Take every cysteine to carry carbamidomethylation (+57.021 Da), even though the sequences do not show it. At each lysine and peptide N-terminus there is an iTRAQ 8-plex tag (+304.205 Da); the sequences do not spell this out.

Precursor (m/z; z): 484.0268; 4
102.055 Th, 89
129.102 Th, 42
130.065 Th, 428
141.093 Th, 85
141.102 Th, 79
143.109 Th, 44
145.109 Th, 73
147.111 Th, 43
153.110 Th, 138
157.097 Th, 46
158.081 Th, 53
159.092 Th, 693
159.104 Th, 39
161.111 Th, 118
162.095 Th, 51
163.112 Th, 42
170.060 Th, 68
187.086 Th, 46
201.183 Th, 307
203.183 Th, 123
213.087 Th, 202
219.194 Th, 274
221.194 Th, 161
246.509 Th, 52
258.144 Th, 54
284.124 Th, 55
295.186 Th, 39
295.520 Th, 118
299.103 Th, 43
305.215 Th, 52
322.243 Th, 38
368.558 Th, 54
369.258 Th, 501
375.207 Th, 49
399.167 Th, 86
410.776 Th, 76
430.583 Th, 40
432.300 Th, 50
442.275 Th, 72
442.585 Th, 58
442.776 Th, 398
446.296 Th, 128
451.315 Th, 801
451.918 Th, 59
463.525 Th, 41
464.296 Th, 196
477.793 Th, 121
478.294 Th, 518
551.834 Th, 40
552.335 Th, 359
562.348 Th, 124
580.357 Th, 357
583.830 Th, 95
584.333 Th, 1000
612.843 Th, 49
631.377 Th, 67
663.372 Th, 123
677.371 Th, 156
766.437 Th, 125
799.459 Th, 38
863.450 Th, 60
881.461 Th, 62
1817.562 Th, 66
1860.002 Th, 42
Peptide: KM(+15.99)APDWEK [0.99]
PTMs: oxidation on M2; Chemical formula: C66[13C]21H141N20[15N]3O23S; Calculated monoisotopic mass: 1932.0907 Da; Error: -6.5 ppm; Bond coverage: 7 of 7; Order not shown by the fragments: none
Assignments:
102.06: immonium E
159.09: immonium W
213.09: int(PD)
284.12: int(APD)
305.22: whole tag
369.26: b1 2+
375.21: y3-NH3 2+
399.17: int(PDW)
442.78: b2 2+
451.32: y1
478.29: b3 2+
562.35: y2-H2O
580.36: y2
584.33: b5 2+
677.37: b6 2+
766.44: y3
863.45: y4-H2O
881.46: y4

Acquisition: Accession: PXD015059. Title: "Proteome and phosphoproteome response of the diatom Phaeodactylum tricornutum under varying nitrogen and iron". The sample comes from Phaeodactylum tricornutum. Experimental condition: material: cells; fraction: fraction 2. The spectra were recorded on LTQ Orbitrap Velos.